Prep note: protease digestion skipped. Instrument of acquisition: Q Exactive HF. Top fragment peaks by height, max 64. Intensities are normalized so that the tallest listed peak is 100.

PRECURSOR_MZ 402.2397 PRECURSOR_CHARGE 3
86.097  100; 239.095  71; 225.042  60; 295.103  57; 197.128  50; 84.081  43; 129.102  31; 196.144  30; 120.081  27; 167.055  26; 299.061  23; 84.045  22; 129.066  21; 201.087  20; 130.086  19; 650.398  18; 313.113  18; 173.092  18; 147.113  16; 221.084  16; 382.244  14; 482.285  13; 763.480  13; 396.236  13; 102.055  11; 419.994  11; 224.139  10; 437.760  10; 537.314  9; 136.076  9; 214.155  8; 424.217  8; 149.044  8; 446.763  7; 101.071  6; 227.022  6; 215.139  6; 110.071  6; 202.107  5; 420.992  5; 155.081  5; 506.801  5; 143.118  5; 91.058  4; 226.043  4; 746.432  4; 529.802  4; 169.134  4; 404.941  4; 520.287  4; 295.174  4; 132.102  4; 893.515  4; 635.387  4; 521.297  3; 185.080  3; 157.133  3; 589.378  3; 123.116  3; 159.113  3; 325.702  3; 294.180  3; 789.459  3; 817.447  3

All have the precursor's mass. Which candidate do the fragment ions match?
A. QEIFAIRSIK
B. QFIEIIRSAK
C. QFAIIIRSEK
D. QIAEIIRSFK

It's D: QIAEIIRSFK.

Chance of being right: 99%
Assigned peaks: [(84.045, "imm(E-H2O)"), (84.081, "imm(K-NH3)"), (86.097, "imm(L/I)"), (101.071, "a1"), (102.055, "imm(E)"), (120.081, "imm(F)"), (129.102, "y1-H2O"), (130.086, "y1-NH3"), (147.113, "y1"), (214.155, "a2"), (224.139, "b2-H2O"), (294.180, "y2"), (295.174, "b3-H2O"), (325.702, "y5++"), (382.244, "y6++"), (396.236, "parent-H2O+++"), (424.217, "b4-H2O"), (437.760, "y7-H2O++"), (446.763, "y7++"), (482.285, "y8++"), (520.287, "y4-NH3"), (529.802, "b9++"), (537.314, "y4"), (650.398, "y5"), (763.480, "y6"), (893.515, "b8-H2O")]